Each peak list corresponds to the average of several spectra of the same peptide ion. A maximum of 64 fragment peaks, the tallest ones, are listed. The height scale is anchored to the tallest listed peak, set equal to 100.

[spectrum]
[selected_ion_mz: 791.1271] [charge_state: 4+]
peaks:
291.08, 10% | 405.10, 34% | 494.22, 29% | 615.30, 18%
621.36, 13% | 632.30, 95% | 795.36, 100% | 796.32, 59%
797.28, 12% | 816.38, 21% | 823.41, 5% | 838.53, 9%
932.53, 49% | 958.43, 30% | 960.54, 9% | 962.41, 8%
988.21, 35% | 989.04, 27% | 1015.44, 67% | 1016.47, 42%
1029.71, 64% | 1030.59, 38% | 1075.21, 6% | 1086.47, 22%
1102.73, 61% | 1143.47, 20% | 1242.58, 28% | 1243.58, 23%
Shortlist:
1. VSGIHWWYNVPNHAAELTAGYYNLDDR | good, 90%
Elemental formula: C145H201N39O42 | Protein's organism: Zea mays
Fragment assignments:
| m/z | ion |
|---|---|
| 405.10 | y3 +DDR |
| 632.30 | y5 +NL |
| 795.36 | y6 +Y |
| 958.43 | y7 +Y |
| 1015.44 | y8 +G |
| 1086.47 | y9 +A |
| 960.54 | y17(2+) |
| 494.22 | b5 |
| 1143.47 | b9 |
| 1242.58 | b10 +V |
| 621.36 | b16(3+) |
| 988.21 | b17(2+) +L |
| 1102.73 | b20(2+) +TAG |
| 615.30 | y5-17 |
| 796.32 | y6 isotope |
| 1016.47 | y8 isotope |
| 1243.58 | b10 isotope |

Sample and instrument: The sample was taken from Zea mays. Spectra were acquired by HCD fragmentation. MS2 resolution: low (0.5 m/z tolerance).